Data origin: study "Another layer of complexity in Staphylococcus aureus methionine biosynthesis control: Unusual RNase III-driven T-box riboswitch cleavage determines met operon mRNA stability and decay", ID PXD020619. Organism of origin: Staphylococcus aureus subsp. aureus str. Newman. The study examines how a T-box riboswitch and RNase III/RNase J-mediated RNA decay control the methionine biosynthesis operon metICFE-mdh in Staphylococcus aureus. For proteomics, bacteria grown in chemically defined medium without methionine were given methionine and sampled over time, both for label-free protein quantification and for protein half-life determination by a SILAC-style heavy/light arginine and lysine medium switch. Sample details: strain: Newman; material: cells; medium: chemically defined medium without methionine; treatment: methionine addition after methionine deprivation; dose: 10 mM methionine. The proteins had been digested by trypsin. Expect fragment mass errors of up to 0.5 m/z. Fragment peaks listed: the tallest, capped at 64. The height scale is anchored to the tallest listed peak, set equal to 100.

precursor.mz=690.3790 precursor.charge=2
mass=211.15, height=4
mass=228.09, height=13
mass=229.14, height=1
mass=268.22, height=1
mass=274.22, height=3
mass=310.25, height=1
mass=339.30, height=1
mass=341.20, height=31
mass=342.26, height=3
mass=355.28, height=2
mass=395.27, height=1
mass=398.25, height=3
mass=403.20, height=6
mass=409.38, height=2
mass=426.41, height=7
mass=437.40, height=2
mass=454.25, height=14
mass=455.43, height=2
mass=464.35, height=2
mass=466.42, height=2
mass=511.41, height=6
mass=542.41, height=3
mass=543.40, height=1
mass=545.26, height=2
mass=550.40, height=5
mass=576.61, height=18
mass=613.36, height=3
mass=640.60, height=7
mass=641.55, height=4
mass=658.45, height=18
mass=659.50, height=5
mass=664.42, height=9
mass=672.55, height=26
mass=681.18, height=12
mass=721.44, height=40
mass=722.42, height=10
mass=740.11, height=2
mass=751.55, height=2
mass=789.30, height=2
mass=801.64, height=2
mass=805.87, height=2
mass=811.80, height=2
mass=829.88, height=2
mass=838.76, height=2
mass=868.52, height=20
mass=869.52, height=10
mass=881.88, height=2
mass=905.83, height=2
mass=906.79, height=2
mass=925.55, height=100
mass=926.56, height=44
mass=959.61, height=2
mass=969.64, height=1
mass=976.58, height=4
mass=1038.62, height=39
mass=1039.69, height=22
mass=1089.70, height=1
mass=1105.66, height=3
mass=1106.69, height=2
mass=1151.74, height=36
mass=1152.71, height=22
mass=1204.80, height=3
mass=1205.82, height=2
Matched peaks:
274.22 → y2 +VR
403.20 → y3 +E
550.40 → y4 +F
664.42 → y5 +N
721.44 → y6 +G
868.52 → y7 +F
925.55 → y8 +G
1038.62 → y9 +I
1151.74 → y10 +L
576.61 → y10(2+)
228.09 → b2 +VQ
341.20 → b3 +L
511.41 → b5 +IG
658.45 → b6 +F
976.58 → b9 +GNF
1105.66 → b10 +E
1204.80 → b11 +V
211.15 → b2-17
426.41 → a4
454.25 → b4 or y8-18(2+)
681.18 → prec-18(2+)
659.50 → b6+i
722.42 → y6+i
869.52 → y7+i
926.56 → y8+i
1039.69 → y9+i
1106.69 → b10+i
1152.71 → y10+i
1205.82 → b11+i
First choice: VQLIGFGNFEVR picked at isotope +1
Confidence in the match: fairly high
Lower-ranked matches: RADHEIRVEVR (very low)
Another sequence also explains some of the peaks.
Formula: C64H99N17O17; Monoisotopic mass: 1377.7405 Da; Observed mass: 1378.743 Da (M+1 peak); Order not fixed by the main ion series: V1-Q2